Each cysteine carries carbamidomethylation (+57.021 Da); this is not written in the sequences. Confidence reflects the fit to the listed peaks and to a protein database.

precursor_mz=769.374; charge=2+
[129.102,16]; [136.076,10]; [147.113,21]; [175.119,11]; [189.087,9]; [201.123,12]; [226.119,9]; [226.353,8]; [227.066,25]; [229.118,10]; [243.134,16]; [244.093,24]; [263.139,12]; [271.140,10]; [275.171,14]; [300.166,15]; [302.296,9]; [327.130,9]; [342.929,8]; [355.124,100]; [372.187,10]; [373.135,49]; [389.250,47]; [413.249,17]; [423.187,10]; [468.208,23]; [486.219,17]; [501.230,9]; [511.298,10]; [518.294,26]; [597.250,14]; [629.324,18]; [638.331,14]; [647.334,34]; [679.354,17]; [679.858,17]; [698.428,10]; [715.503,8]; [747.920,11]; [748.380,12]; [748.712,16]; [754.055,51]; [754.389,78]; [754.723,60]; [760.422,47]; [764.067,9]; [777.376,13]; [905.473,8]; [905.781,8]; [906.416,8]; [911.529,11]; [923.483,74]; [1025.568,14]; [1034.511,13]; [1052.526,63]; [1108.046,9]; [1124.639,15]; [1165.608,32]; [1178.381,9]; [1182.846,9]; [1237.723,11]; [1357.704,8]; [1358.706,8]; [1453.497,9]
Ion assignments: 147.113 y1 +K | 389.250 y2 +K(gg) | 518.294 y3 +E | 647.334 y4 +E | 760.422 y5 +L | 923.483 y6 +Y | 1052.526 y7 +E | 1165.608 y8 +L | 373.135 b3 +EDQ | 486.219 b4 +L | 129.102 y1-H2O | 629.324 y4-H2O | 905.473 y6-H2O | 1034.511 y7-H2O | 638.331 y9-H2O²⁺ | 227.066 b2-H2O | 355.124 b3-H2O | 468.208 b4-H2O | 597.250 b5-H2O | 243.134 int. LE | 244.093 int. DQ | 372.187 int. EK(gg) | 501.230 int. EEK(gg) | 136.076 Y immonium
Best hit: EDQLEYLEEK(gg)K
Probability correct: 99%
Alternatives: nothing close
Mods: a diglycine remnant of ubiquitin on K10
Molecular formula: C66H104N16O26
Monoisotopic mass: 1536.7308 Da
Share of listed intensity explained: 54%
Cleavages seen: 8 of 10
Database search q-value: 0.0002
Protein match: Heat shock protein 90 (A0A0F7SUB3)
Location: 180-190
Stretches of unproven order: E1-Q3

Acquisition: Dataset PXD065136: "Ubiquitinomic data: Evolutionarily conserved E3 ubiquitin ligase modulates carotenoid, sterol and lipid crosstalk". The sample was taken from Phaffia rhodozyma. Experimental condition: strain: CBS 6938; genotype: wild type; material: cells; time: 12 h culture; extract: K-ε-GG ubiquitin remnant peptide enrichment. Proteins were subjected to digestion with trypsin. Recorded with HCD fragmentation (instrument: Q Exactive HF-X).